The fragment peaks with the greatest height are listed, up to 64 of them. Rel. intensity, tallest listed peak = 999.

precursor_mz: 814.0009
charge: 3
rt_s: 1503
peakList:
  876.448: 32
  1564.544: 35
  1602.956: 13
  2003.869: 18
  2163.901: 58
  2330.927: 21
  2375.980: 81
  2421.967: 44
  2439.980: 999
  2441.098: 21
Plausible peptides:
#1 M[+15.9949]EC[+57.0215]EEYC[+57.0215]GVM[+15.9949]KDPGEGEFLK - 60%
#2 anything else - 40%
Fragment matches: 876.448 -> y8 | 1564.544 -> b12 | 2003.869 -> y17 | 2163.901 -> y18 | 2439.980 -> precursor

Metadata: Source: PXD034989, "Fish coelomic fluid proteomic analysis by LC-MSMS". Sample conditions: organism: Oncorhynchus mykiss. The proteins were cleaved with trypsin. Tandem mass spectra were obtained on timsTOF Pro.